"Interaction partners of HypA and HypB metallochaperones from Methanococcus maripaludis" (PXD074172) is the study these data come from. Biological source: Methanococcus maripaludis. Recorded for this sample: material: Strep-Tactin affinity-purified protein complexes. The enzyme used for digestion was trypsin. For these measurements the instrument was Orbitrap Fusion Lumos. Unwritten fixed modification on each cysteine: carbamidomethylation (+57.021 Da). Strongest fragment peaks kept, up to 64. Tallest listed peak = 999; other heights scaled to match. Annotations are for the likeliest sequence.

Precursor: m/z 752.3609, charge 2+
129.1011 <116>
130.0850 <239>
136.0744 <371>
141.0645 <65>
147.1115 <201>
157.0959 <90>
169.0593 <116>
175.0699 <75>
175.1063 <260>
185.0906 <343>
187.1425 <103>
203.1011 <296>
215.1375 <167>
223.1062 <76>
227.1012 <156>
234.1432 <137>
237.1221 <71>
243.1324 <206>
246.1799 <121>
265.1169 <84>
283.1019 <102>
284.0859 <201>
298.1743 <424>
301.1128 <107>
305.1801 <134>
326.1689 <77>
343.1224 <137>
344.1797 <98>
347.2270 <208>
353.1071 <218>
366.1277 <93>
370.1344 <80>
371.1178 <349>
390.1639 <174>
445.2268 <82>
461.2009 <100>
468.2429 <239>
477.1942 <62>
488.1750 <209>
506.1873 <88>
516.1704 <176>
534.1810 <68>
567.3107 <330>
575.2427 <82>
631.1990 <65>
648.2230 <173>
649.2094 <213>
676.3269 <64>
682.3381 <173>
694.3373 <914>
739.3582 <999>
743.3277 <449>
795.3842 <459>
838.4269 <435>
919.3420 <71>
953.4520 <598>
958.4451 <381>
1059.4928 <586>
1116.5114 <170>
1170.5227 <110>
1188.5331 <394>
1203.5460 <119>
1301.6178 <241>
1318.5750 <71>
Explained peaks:
129.1011 → y1-18
130.0850 → y1-17
136.0744 → Y immonium
147.1115 → y1
175.1063 → a2
185.0906 → b2-18
187.1425 → internal-TL-28
203.1011 → b2
215.1375 → internal-TL
227.1012 → internal-PE
234.1432 → y2
237.1221 → internal-TY-28
243.1324 → internal-LE
265.1169 → internal-TY
298.1743 → b3-18
305.1801 → y3
326.1689 → internal-TLE-18
344.1797 → internal-TLE
390.1639 → internal-PEY
445.2268 → b4
461.2009 → internal-PEYA
468.2429 → y4
676.3269 → y6-18
694.3373 → y6
795.3842 → y7
958.4451 → y8
1059.4928 → y9
1170.5227 → y10-18
1188.5331 → y10
1301.6178 → y11
Possible sequences: {"TTLETYTPEYASK": "almost certain"}
Error: -4.5 ppm; Intensity explained: 52%; Cleavages seen: 10 of 12; Organism: Methanococcus maripaludis; Measured neutral mass: 1502.707 Da